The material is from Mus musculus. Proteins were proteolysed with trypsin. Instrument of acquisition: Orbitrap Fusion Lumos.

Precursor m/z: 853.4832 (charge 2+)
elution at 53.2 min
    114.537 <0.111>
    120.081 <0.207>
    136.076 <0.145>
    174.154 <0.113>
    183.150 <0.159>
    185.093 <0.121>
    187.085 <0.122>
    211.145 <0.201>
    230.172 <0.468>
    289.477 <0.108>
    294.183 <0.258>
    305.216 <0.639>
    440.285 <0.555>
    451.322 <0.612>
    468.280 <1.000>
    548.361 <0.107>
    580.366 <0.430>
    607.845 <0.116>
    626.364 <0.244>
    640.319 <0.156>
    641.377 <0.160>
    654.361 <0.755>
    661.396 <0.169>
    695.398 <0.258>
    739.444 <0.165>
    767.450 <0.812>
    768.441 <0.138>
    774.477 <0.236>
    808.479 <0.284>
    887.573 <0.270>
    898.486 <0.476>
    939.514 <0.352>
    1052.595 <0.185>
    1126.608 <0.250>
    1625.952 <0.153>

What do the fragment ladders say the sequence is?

Precursor m/z = 853.4832, charge = 2+, neutral mass = 1704.952 Da.

Beginning at water plus a proton (19.018), read the y ions from the C-terminus:
y1 451.322: +432.304 = K(+304.21)
y2 580.366: +129.044 = E
y3 695.398: +115.032 = D
y4 808.479: +113.081 = L/I
y5 939.514: +131.035 = M
y6 1052.595: +113.081 = L/I
The last y ion falls 653.36 short of MH+, which corresponds to a gap (could be W + Y, after taking off the terminal +304.21, in either order)

Stepping through the b ions from the N-terminus, beginning from a proton (1.007):
b1 468.280: +467.273 = Y with the terminal +304.21
b2 654.361: +186.081 = W
b3 767.450: +113.089 = L/I
b4 898.486: +131.036 = M
b6 1126.608: +228.122 = a gap (could be D + L/I, or E + V, in either order)
From the last b ion to the whole peptide (MH+, less water): 561.34 = a gap (could be E + K(+304.21), in either order)

Calculated mass 1704.941 Da; matched peptide [TMTpro]-YWLMLDEK[TMTpro]. These steps cannot tell L from I.

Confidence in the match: 99%
Ions assigned: imm(Y) at 136.076; tag ion at 305.216; a1 at 440.285; y1 at 451.322; b1 at 468.280; y2 at 580.366; a2 at 626.364; b2 at 654.361; y3 at 695.398; a3 at 739.444; b3 at 767.450; y4 at 808.479; b4 at 898.486; y5 at 939.514; y6 at 1052.595; b6 at 1126.608